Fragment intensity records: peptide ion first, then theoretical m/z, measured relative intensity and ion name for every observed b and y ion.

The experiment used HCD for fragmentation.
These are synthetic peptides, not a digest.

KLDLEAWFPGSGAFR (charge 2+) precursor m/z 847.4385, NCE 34
175.119 (I=81) "y(1)"
242.186 (I=8) "b(2)"
357.213 (I=17) "b(3)"
470.297 (I=11) "b(4)"
594.299 (I=9) "y(6)"
599.340 (I=10) "b(5)"
670.377 (I=12) "b(6)"
691.352 (I=100) "y(7)"
838.421 (I=61) "y(8)"
856.456 (I=6) "b(7)"
1003.525 (I=9) "b(8)"
1024.500 (I=58) "y(9)"
1095.537 (I=66) "y(10)"
1224.580 (I=47) "y(11)"
1337.664 (I=24) "y(12)"
1452.691 (I=34) "y(13)"
1565.775 (I=13) "y(14)"

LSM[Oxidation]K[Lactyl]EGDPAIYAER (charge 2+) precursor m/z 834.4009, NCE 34
175.119 (I=16) "y(1)"
201.123 (I=4) "b(2)"
304.162 (I=2) "y(2)"
348.159 (I=13) "b(3)"
375.199 (I=9) "y(3)"
538.262 (I=24) "y(4)"
651.346 (I=6) "y(5)"
819.436 (I=100) "y(7)"
934.463 (I=4) "y(8)"
991.484 (I=33) "y(9)"
1120.527 (I=31) "y(10)"
1320.643 (I=17) "y(11)"

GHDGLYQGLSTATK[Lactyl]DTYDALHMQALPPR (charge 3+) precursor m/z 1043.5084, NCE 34
175.119 (I=60) "y(1)"
195.088 (I=41) "b(2)"
272.172 (I=13) "y(2)"
310.115 (I=17) "b(3)"
367.136 (I=23) "b(4)"
369.224 (I=100) "y(3)"
475.255 (I=15) "y(8)++"
480.220 (I=34) "b(5)"
482.309 (I=15) "y(4)"
553.346 (I=16) "y(5)"
643.283 (I=17) "b(6)"
681.404 (I=29) "y(6)"
771.342 (I=16) "b(7)"
812.445 (I=40) "y(7)"
941.448 (I=20) "b(9)"
949.504 (I=49) "y(8)"
1062.588 (I=17) "y(9)"
1094.539 (I=7) "y(19)++"
1133.625 (I=22) "y(10)"
1248.652 (I=25) "y(11)"
1301.612 (I=9) "b(13)"
1411.715 (I=15) "y(12)"
1501.728 (I=8) "b(14)"
1512.763 (I=11) "y(13)"
1627.790 (I=23) "y(14)"

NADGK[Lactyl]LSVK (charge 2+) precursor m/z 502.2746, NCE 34
147.113 (I=25) "y(1)"
186.087 (I=36) "b(2)"
246.181 (I=11) "y(2)"
301.114 (I=5) "b(3)"
333.213 (I=41) "y(3)"
352.221 (I=1) "y(6)++"
358.136 (I=1) "b(4)"
409.735 (I=2) "y(7)++"
445.253 (I=1) "y(8)++"
446.297 (I=34) "y(4)"
558.252 (I=1) "b(5)"
646.413 (I=3) "y(5)"
703.435 (I=63) "y(6)"
818.462 (I=100) "y(7)"
889.499 (I=18) "y(8)"

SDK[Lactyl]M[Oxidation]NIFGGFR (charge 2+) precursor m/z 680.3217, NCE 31
175.119 (I=41) "y(1)"
203.066 (I=17) "b(2)"
322.187 (I=10) "y(2)"
379.209 (I=13) "y(3)"
403.182 (I=47) "b(3)"
436.230 (I=78) "y(4)"
462.710 (I=3) "b(7)++"
479.234 (I=1) "y(8)++"
550.218 (I=13) "b(4)"
579.292 (I=14) "y(9)++"
583.299 (I=100) "y(5)"
664.261 (I=9) "b(5)"
696.383 (I=12) "y(6)"
777.345 (I=1) "b(6)"
810.426 (I=45) "y(7)"
924.413 (I=15) "b(7)"
957.461 (I=12) "y(8)"
1157.577 (I=1) "y(9)"

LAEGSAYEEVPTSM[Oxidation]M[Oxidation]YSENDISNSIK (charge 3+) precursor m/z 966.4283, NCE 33
147.113 (I=100) "y(1)"
185.128 (I=30) "b(2)"
548.304 (I=37) "y(5)"
890.458 (I=43) "y(8)"
1019.500 (I=42) "y(9)"
1049.479 (I=49) "b(10)"
1106.532 (I=49) "y(10)"
1269.596 (I=57) "y(11)"

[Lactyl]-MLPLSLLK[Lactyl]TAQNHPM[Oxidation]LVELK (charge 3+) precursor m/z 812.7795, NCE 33
147.113 (I=42) "y(1)"
204.069 (I=51) "b(1)"
260.197 (I=87) "y(2)"
317.153 (I=71) "b(2)"
389.239 (I=48) "y(3)"
414.206 (I=41) "b(3)"
423.244 (I=2) "y(7)++"
488.308 (I=21) "y(4)"
491.773 (I=4) "y(8)++"
527.290 (I=14) "b(4)"
548.795 (I=5) "y(9)++"
601.392 (I=14) "y(5)"
612.824 (I=7) "y(10)++"
614.322 (I=5) "b(5)"
648.342 (I=23) "y(11)++"
698.866 (I=58) "y(12)++"
748.427 (I=6) "y(6)"
798.924 (I=63) "y(13)++"
840.490 (I=3) "b(7)"
845.480 (I=98) "y(7)"
855.466 (I=66) "y(14)++"
912.008 (I=33) "y(15)++"
955.524 (I=100) "y(16)++"
982.539 (I=28) "y(8)"
1012.066 (I=23) "y(17)++"
1060.593 (I=50) "y(18)++"
1096.582 (I=23) "y(9)"
1145.613 (I=5) "b(19)++"
1224.641 (I=15) "y(10)"
1295.678 (I=35) "y(11)"
1396.725 (I=62) "y(12)"
1596.841 (I=27) "y(13)"
1709.925 (I=6) "y(14)"

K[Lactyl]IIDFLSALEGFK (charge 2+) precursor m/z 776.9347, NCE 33
147.113 (I=10) "y(1)"
294.181 (I=6) "y(2)"
314.207 (I=54) "b(2)"
351.203 (I=22) "y(3)"
427.292 (I=11) "b(3)"
480.245 (I=23) "y(4)"
542.318 (I=9) "b(4)"
593.329 (I=19) "y(5)"
664.366 (I=16) "y(6)"
689.387 (I=2) "b(5)"
751.398 (I=37) "y(7)"
864.483 (I=23) "y(8)"
1011.551 (I=27) "y(9)"
1126.578 (I=56) "y(10)"
1239.662 (I=100) "y(11)"
1352.746 (I=9) "y(12)"

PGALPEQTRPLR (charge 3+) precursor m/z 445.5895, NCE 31
155.081 (I=16) "b(2)"
175.119 (I=13) "y(1)"
226.119 (I=27) "b(3)"
288.203 (I=3) "y(2)"
339.203 (I=5) "b(4)"
385.256 (I=6) "y(3)"
385.735 (I=7) "y(6)++"
450.257 (I=3) "y(7)++"
498.783 (I=48) "y(8)++"
555.325 (I=15) "y(9)++"
590.844 (I=26) "y(10)++"
619.354 (I=100) "y(11)++"
642.405 (I=1) "y(5)"
996.559 (I=1) "y(8)"

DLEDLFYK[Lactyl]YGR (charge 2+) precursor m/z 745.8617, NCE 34
175.119 (I=16) "y(1)"
229.118 (I=46) "b(2)"
232.140 (I=15) "y(2)"
358.161 (I=19) "b(3)"
379.695 (I=1) "y(5)++"
395.204 (I=27) "y(3)"
453.229 (I=1) "y(6)++"
473.188 (I=24) "b(4)"
586.272 (I=5) "b(5)"
595.320 (I=35) "y(4)"
733.340 (I=1) "b(6)"
758.383 (I=79) "y(5)"
896.404 (I=1) "b(7)"
905.452 (I=100) "y(6)"
1018.536 (I=37) "y(7)"
1133.563 (I=53) "y(8)"
1262.605 (I=32) "y(9)"

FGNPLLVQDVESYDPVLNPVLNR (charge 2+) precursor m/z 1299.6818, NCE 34
175.119 (I=6) "y(1)"
205.097 (I=2) "b(2)"
289.162 (I=5) "y(2)"
319.140 (I=11) "b(3)"
402.246 (I=6) "y(3)"
416.193 (I=5) "b(4)"
501.314 (I=1) "y(4)"
529.277 (I=7) "b(5)"
598.367 (I=27) "y(5)"
642.361 (I=9) "b(6)"
712.410 (I=14) "y(6)"
741.429 (I=4) "b(7)"
825.494 (I=9) "y(7)"
869.488 (I=1) "b(8)"
924.562 (I=1) "y(8)"
984.515 (I=1) "b(9)"
1021.615 (I=100) "y(9)"
1136.642 (I=9) "y(10)"
1299.706 (I=4) "y(11)"
1386.738 (I=11) "y(12)"
1515.780 (I=10) "y(13)"
1614.849 (I=8) "y(14)"
1729.875 (I=8) "y(15)"
1857.934 (I=8) "y(16)"
1957.003 (I=6) "y(17)"

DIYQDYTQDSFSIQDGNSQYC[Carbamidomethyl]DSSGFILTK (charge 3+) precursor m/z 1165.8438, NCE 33
147.113 (I=59) "y(1)"
229.118 (I=68) "b(2)"
248.160 (I=95) "y(2)"
361.245 (I=96) "y(3)"
392.182 (I=43) "b(3)"
474.329 (I=31) "y(4)"
520.240 (I=18) "b(4)"
635.267 (I=18) "b(5)"
678.419 (I=28) "y(6)"
765.451 (I=20) "y(7)"
852.483 (I=54) "y(8)"
967.509 (I=39) "y(9)"
1127.540 (I=100) "y(10)"
1290.604 (I=53) "y(11)"
1418.662 (I=29) "y(12)"

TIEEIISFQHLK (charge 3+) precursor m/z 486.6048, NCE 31
147.113 (I=34) "y(1)"
215.139 (I=76) "b(2)"
260.197 (I=19) "y(2)"
336.695 (I=6) "y(5)++"
344.182 (I=14) "b(3)"
380.211 (I=11) "y(6)++"
397.256 (I=24) "y(3)"
473.224 (I=17) "b(4)"
493.295 (I=2) "y(8)++"
525.314 (I=9) "y(4)"
557.816 (I=1) "y(9)++"
586.308 (I=2) "b(5)"
622.338 (I=8) "y(10)++"
672.383 (I=26) "y(5)"
678.880 (I=1) "y(11)++"
759.415 (I=100) "y(6)"
872.499 (I=54) "y(7)"
985.583 (I=10) "y(8)"
1114.625 (I=7) "y(9)"